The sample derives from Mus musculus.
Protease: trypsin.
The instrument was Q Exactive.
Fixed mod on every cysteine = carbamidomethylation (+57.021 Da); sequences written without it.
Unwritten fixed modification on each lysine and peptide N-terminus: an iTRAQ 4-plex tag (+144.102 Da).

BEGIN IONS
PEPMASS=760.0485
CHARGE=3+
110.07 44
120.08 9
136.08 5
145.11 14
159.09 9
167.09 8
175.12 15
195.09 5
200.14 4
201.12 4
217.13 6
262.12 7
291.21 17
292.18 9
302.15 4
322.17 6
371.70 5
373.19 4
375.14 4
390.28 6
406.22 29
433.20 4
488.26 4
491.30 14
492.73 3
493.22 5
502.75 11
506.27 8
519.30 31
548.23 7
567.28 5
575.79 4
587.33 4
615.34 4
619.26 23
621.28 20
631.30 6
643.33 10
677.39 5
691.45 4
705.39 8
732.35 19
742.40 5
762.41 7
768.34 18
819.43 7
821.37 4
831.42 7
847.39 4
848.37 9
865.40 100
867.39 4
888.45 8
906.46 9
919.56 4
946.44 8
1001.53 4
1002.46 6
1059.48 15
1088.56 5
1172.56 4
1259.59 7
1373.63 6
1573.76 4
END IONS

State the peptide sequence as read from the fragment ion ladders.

The precursor appears at m/z 760.0485 with charge 3+; its neutral mass is 2277.124 Da.

y-ion series, C-terminus onward, starting at 19.018 (water plus a proton):
y1 175.12: +156.10 = R
y? 493.22: +318.10 = unidentified residues
y? 621.28: +128.06 = a gap that may be Q, or A + G (this step gives no order)
y? 768.34: +147.06 = F
y? 865.40: +97.06 = P
y? 1002.46: +137.06 = H
y? 1059.48: +57.02 = G
y? 1172.56: +113.08 = L/I
y? 1259.59: +87.03 = S
y? 1573.76: +314.17 = unidentified residues
What is left from the last y ion to MH+: 704.37 = unidentified residues

Here is the b series, read from the N-terminus and starting from a proton (1.007):
b1 292.18: +291.17 = F with the terminal +144.10
b2 406.22: +114.04 = N
b3 519.30: +113.08 = L/I
b4 705.39: +186.09 = W
b5 762.41: +57.02 = G
b6 819.43: +57.02 = G
b7 906.46: +87.03 = S

Given the precursor mass, the b ion at 906.46 and the y ion at 1259.59 break bonds that are 113.09 apart: L/I

That gives FNLWGGSLSLGHPF[128.06][318.10]R; these steps do not settle the rest. I and L are not distinguished.

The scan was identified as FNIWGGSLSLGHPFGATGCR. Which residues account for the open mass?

128.06: GA, 128.059 by calculation
318.10: TGC[Carbamidomethyl], 318.100 by calculation
Total: 2277.123 Da calculated, 2277.124 Da from the precursor.

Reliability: 0.99
Fragment ions: {"y1+": 175.12, "y4+": 493.22, "y6+": 621.28, "y7+": 768.34, "y8+": 865.40, "y8++": 433.20, "y9+": 1002.46, "y10+": 1059.48, "y11+": 1172.56, "y12+": 1259.59, "y16+": 1573.76, "b1+": 292.18, "b2+": 406.22, "b3+": 519.30, "b4+": 705.39, "b5+": 762.41, "b6+": 819.43, "b7+": 906.46, "y3-NH3+": 375.14, "y8-H2O+": 847.39, "y8-NH3+": 848.37, "y9-H2O++": 492.73, "b7-H2O+": 888.45, "b8-H2O+": 1001.53, "b9-H2O+": 1088.56, "a3+": 491.30, "a4+": 677.39, "GH-CO internal": 167.09, "GH internal": 195.09, "SL internal": 201.12, "PFG internal": 302.15, "PFGA internal": 373.19, "imm. H": 110.07, "imm. F": 120.08, "imm. W": 159.09, "whole tag": 145.11}